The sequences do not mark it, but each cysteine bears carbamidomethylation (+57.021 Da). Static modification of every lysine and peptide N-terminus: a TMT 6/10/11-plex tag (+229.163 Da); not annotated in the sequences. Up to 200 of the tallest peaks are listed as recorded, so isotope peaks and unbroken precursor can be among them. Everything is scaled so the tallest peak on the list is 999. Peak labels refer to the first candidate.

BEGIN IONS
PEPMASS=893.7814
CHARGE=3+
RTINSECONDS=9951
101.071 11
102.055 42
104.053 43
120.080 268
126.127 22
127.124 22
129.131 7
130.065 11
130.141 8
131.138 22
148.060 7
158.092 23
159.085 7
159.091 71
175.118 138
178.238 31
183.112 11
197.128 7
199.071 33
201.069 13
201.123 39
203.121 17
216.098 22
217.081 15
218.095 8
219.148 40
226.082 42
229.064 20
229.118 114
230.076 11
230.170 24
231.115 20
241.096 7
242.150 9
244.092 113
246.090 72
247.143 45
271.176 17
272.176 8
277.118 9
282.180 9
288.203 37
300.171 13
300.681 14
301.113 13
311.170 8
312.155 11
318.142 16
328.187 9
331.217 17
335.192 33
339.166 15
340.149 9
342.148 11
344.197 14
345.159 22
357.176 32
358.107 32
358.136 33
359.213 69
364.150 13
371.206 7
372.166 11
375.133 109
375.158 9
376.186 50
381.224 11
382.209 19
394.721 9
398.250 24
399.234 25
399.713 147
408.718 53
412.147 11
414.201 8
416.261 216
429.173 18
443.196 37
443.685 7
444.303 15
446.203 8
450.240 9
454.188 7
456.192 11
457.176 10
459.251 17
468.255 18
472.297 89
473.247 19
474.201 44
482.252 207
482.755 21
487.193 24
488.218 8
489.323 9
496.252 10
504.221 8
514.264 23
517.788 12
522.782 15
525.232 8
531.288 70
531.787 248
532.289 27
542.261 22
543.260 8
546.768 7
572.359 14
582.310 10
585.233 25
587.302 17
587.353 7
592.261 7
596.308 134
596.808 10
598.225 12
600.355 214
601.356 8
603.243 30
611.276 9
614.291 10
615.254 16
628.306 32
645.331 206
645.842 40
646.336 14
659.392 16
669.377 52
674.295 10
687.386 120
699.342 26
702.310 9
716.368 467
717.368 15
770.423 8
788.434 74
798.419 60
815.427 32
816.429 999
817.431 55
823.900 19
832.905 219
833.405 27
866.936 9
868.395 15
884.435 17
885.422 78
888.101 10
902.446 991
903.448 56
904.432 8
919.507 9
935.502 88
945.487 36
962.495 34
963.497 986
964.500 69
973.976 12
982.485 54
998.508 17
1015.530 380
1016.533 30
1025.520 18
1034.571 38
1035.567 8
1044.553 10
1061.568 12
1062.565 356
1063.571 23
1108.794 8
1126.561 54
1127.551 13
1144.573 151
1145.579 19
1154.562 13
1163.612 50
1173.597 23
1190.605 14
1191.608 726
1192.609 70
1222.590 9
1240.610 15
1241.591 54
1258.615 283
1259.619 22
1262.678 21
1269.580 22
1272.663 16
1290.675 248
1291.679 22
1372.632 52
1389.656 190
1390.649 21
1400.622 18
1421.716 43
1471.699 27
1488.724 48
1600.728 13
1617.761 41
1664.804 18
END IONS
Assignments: y1 +R 175.118; y2 +I 288.203; y3 +Q 416.261; y4 +D 531.288; y5 +N 645.331; y6 +A 716.368; y7 +W 902.446; y8 +I 1015.530; y9 +E 1144.573; y10 +N 1258.615; y11 +M 1389.656; y12 +V 1488.724; y13 +E 1617.761; b1 +E 359.213; b2 +L 472.297; b3 +Q 600.355; b4 +S 687.386; b5 +E 816.429; b6 +F 963.497; b7 +V 1062.565; b8 +E 1191.608; b9 +V 1290.675; b10 +M 1421.716; b12 +NE 1664.804; y1-NH3 158.092; y2-NH3 271.176; y3-H2O 398.250; y3-NH3 399.234; y4-NH3 514.264; y5-NH3 628.306; y6-NH3 699.342; y7-H2O 884.435; y7-NH3 885.422; y8-NH3 998.508; y9-H2O 1126.561; y10-H2O 1240.610; y10-NH3 1241.591; y11-NH3 1372.632; y12-NH3 1471.699; y13-NH3 1600.728; b4-H2O 669.377; b5-H2O 798.419; b6-H2O 945.487; b7-H2O 1044.553; b8-H2O 1173.597; b9-H2O 1272.663; a1 331.217; a2 444.303; a3 572.359; a4 659.392; a5 788.434; a6 935.502; a7 1034.571; a8 1163.612; a9 1262.678; precursor-NH3+++ 888.101; internal-SE-H2O 199.071; internal-VE-CO 201.123; internal-VM-CO 203.121; internal-QS 216.098; internal-SE 217.081; internal-MN-CO 218.095; internal-FV-CO 219.148; internal-NE-H2O 226.082; internal-VE 229.118; internal-ND 230.076; internal-VM 231.115; internal-LQ 242.150; internal-NE 244.092; internal-MN 246.090; internal-FV 247.143; internal-IW-CO 272.176; internal-EF 277.118; internal-IW 300.171; internal-AND 301.113; internal-VEV 328.187; internal-NEI-H2O 339.166; internal-VMN 345.159; internal-NEI 357.176; internal-NDQ 358.136; internal-SEF 364.150; internal-IWA 371.206; internal-WAN 372.166; internal-MNE 375.133; internal-EFV 376.186; internal-ANDQ 429.173; internal-EVMN 474.201; internal-WAND 487.193; internal-MNEI 488.218; immonium Q 101.071; immonium E 102.055; immonium M 104.053; immonium F 120.080; immonium W 159.091; whole tag 230.170; tag reporter 126.127; tag reporter 127.124; tag reporter 129.131; tag reporter 130.141; tag reporter 131.138; y4 13C 532.289; b3 13C 601.356; y5 13C 646.336; y6 13C 717.368; b5 13C 817.431; y7 13C 903.448; b6 13C 964.500; y8 13C 1016.533; a7 13C 1035.567; b7 13C 1063.571; y9 13C 1145.579; b8 13C 1192.609; y10 13C 1259.619; b9 13C 1291.679; y11 13C 1390.649
Possible identities:
- ELQSEFVEVMNEIWANDQIR, probability 99%
Molecular formula: C115[13C]4H184N29[15N]O38S
Theoretical neutral mass: 2678.3213 Da
Matched intensity: 82%
Backbone bonds with an ion: 19 of 19
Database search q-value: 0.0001
Organism: Felis catus
Measured neutral mass: 2678.322 Da

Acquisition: The origin of the sample is Felis catus. Tissue bead-beaten in RIPA, spiked with beta-lactoglobulin, reduced, alkylated, acetone precipitated, trypsin/Lys-C digested, TMT 6-plex labelled, pooled, RP and SCX cleaned; nanoLC-MS/MS on Orbitrap Fusion Lumos, three injections per TMT set. Experimental condition: material: kidney medulla. Digestion: trypsin. Which instrument? Orbitrap Fusion Lumos.